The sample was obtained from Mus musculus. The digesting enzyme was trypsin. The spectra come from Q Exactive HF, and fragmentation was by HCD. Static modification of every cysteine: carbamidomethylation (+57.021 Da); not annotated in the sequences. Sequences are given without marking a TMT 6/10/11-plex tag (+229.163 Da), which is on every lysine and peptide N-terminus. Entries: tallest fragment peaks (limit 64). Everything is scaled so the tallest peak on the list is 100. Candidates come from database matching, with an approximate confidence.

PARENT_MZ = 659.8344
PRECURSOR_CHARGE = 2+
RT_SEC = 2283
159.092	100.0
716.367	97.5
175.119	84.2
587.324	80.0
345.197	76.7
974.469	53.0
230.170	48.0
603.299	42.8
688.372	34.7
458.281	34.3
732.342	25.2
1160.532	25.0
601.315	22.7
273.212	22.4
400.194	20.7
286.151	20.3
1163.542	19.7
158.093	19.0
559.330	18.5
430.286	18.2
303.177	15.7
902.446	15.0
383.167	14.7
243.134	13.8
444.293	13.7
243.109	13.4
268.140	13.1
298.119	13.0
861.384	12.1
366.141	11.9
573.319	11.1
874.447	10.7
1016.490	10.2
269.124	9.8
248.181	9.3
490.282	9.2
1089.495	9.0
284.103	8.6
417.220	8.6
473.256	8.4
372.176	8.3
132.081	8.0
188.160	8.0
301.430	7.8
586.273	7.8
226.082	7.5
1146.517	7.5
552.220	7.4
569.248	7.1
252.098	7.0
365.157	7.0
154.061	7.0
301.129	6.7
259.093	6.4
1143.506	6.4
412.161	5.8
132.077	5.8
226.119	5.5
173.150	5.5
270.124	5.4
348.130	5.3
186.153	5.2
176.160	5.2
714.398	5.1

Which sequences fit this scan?
* DLEEWNQR | high

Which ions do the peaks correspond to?
159.09: imm W | 716.37: b4 | 175.12: y1 | 587.32: b3 | 345.20: b1 | 974.47: y7 | 230.17: intact tag | 603.30: y4 | 688.37: a4 | 458.28: b2 | 732.34: y5 | 400.19: y3-NH3 | 286.15: y2-NH3 | 158.09: y1-NH3 | 559.33: a3 | 430.29: a2 | 303.18: y2 | 902.45: b5 | 243.13: int LE | 243.11: int NQ | 861.38: y6 | 874.45: a5 | 1016.49: b6 | 417.22: y3 | 372.18: int LEE | 586.27: y4-NH3 | 301.13: int WN | 259.09: int EE
Likely co-fragmented peptide: EGGQLPPGHSVQDGVLR, 3+, precursor 659.02. Ions: 444.29: y4 | 473.26: b3 | 601.32: b4 | 714.40: b5